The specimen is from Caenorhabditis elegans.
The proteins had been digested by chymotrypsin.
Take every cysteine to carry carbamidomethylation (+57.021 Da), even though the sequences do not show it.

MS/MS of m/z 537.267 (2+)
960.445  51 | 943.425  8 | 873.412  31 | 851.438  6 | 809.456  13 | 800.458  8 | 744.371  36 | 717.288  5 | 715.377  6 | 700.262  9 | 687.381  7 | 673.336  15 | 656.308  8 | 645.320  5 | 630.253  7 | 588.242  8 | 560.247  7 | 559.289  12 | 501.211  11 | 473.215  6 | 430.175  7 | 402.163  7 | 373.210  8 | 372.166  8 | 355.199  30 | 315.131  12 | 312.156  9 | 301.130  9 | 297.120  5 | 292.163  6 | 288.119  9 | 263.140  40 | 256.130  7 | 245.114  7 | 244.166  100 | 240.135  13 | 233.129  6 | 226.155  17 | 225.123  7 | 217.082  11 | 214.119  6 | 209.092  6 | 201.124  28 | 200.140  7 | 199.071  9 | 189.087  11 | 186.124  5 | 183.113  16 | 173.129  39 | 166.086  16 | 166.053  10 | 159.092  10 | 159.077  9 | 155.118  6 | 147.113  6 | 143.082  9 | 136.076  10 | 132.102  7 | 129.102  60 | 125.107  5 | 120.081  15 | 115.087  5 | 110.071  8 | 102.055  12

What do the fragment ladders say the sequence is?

Converting the precursor at m/z 537.267 (2+) to neutral mass gives 1072.519 Da.

Stepping through the y ions from the C-terminus, beginning from water plus a proton (19.018):
y1 147.113: +128.095 = K
y2 244.166: +97.053 = P
y3 373.210: +129.044 = E
y4 559.289: +186.079 = W
y5 673.336: +114.047 = N
y6 744.371: +71.035 = A
y7 873.412: +129.041 = E
y8 960.445: +87.033 = S
Remainder from the last y ion to MH+: 113.08 = L/I

The matching sequence is LSEANWEPK, which has a calculated mass of 1072.519 Da. The ladders do not distinguish L from I.

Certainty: 0.99
Fragment assignments:
102.055,Imm-E
129.102,y1-H2O+
147.113,y1+
159.092,Imm-W
173.129,a2+
183.113,b2-H2O+
189.087,int. SE-CO
199.071,int. SE-H2O
201.124,b2+
217.082,int. SE
226.155,y2-H2O+
244.166,y2+
288.119,int. SEA
297.120,int. EAN-H2O
301.130,int. NW
312.156,b3-H2O+
315.131,int. EAN
355.199,y3-H2O+
372.166,int. ANW
373.210,y3+
402.163,int. SEAN
430.175,int. NWE
501.211,int. EANW
559.289,y4+
656.308,y5-NH3+
673.336,y5+
744.371,y6+
873.412,y7+
943.425,y8-NH3+
960.445,y8+